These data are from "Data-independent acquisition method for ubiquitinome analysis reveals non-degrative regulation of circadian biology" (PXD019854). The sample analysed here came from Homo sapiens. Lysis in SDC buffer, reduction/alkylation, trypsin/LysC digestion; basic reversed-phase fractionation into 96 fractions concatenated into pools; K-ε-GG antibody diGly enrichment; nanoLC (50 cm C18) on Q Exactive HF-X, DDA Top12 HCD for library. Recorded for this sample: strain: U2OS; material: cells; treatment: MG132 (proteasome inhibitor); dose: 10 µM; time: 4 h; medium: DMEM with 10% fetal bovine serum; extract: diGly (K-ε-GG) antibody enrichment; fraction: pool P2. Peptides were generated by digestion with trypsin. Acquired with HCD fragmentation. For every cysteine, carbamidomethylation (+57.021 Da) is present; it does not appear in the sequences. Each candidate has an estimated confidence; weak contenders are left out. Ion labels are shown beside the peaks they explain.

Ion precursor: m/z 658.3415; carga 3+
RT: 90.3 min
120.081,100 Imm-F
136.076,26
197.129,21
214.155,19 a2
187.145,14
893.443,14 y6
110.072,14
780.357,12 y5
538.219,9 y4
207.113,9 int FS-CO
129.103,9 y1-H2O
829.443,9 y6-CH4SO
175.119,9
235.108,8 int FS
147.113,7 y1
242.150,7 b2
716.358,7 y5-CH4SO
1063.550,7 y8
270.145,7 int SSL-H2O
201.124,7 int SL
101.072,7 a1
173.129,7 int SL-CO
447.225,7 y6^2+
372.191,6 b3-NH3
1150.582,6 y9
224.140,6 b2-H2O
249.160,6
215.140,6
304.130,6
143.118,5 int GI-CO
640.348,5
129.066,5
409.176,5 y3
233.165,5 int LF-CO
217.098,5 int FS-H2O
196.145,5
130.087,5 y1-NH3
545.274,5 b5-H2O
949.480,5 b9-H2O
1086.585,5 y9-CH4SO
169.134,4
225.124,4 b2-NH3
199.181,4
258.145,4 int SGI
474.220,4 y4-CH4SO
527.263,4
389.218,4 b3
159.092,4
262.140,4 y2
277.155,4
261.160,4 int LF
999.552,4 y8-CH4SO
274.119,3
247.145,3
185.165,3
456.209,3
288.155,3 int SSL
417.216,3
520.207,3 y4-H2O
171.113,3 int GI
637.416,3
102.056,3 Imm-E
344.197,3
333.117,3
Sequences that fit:
1. QLFSSLFSGILK(gg)EM(ox)DK [near certain, 99%]
Modified residues: a diglycine remnant of ubiquitin on K12 and oxidation on M14
Calculated monoisotopic mass: 1971.9976 Da
Error: +2.6 ppm
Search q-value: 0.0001
From protein: DNA-dependent protein kinase catalytic subunit (PRKDC, P78527)
Protein positions: 2807-2822
Species: Homo sapiens
Observed mass: 1972.003 Da